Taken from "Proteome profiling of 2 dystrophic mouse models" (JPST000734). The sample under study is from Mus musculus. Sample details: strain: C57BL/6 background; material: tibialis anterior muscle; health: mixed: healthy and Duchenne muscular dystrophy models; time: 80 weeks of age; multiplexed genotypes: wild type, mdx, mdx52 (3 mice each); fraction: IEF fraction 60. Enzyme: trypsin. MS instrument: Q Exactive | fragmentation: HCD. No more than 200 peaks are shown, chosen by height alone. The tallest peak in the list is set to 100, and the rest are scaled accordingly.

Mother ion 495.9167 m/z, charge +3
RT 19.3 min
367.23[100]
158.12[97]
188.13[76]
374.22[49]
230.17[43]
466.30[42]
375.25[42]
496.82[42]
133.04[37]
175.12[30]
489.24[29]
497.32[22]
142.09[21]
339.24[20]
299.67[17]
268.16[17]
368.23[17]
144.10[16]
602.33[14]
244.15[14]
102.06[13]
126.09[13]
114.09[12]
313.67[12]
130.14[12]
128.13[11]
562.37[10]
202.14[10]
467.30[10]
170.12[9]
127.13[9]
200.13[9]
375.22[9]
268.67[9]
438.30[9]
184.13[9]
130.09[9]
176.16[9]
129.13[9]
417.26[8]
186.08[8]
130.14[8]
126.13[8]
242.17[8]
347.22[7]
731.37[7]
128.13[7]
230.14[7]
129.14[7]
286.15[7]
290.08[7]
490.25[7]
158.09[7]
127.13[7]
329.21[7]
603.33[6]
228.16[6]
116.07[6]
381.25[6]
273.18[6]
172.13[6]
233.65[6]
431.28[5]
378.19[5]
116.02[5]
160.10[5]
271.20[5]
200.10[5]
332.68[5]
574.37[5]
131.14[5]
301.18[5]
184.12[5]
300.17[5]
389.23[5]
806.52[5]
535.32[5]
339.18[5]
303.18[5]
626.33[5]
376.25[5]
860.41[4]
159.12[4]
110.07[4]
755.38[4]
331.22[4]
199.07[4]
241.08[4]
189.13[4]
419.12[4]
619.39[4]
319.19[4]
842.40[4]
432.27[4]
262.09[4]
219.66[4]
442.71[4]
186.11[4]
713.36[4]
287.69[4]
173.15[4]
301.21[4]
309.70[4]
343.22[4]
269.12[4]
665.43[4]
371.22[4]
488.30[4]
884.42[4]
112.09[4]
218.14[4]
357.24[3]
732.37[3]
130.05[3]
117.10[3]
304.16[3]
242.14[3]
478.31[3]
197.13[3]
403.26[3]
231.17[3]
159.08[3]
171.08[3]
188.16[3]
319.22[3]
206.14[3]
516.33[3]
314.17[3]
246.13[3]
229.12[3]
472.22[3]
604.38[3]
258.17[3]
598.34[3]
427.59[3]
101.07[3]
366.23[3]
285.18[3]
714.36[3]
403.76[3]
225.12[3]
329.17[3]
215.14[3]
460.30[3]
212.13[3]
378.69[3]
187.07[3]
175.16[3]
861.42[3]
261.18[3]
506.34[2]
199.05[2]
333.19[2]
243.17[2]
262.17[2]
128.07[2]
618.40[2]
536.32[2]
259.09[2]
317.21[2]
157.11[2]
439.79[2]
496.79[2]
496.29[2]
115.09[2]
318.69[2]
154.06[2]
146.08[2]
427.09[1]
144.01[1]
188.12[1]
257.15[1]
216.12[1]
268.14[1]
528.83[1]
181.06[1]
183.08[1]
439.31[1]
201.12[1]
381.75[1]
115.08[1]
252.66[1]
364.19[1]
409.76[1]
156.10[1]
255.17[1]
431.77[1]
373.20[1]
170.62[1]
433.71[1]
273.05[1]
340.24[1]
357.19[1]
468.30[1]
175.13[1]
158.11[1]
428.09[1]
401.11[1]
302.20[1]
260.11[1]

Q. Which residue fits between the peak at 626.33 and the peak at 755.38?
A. The residue matching the gap of 129.05 is glutamate (E), residue mass 129.04.

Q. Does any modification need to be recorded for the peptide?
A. Affirmative: a TMT 6/10/11-plex tag on the N-terminus and carbamidomethylation on C3.

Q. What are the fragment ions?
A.
175.12 y1 +R
303.18 y2 +Q
374.22 y3 +A
489.24 y4 +D
602.33 y5 +L
731.37 y6 +E
860.41 y7 +E
367.23 b1 +[TMT6plex]-H
184.12 b1²⁺
466.30 b2 +V
233.65 b2²⁺
626.33 b3 +C[Carbamidomethyl]
313.67 b3²⁺
755.38 b4 +E
378.19 b4²⁺
884.42 b5 +E
442.71 b5²⁺
157.11 y1-H2O
158.09 y1-NH3
286.15 y2-NH3
357.19 y3-NH3
472.22 y4-NH3
713.36 y6-H2O
842.40 y7-H2O
433.71 b5-H2O²⁺
339.24 a1
438.30 a2
598.34 a3
401.11 internal-C[Carbamidomethyl]EE-H2O
419.12 internal-C[Carbamidomethyl]EE
101.07 immonium Q
102.06 immonium E
110.07 immonium H
112.09 immonium R-NH3
133.04 immonium C(cam)
230.17 tag ion
126.13 reporter
127.13 reporter
127.13 reporter
128.13 reporter
128.13 reporter
129.13 reporter
129.14 reporter
130.14 reporter
130.14 reporter
131.14 reporter
231.17 tag ion 13C
314.17 b3²⁺ 13C
340.24 a1 13C
368.23 b1 13C
375.22 y3 13C
378.69 b4²⁺ 13C
439.31 a2 13C
467.30 b2 13C
468.30 b2 13C2
490.25 y4 13C
603.33 y5 13C
714.36 y6-H2O 13C
732.37 y6 13C
861.42 y7 13C

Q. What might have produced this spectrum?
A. [TMT6plex]-HVC[Carbamidomethyl]EELDAQR
Probability: 0.99

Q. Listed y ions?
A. y1, y2, y3, y4, y5, y6 and y7.

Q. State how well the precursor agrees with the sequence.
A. Error +2.6 ppm vs. calculated m/z 495.9154.

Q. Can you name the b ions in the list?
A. b1, b2, b3, b4 and b5.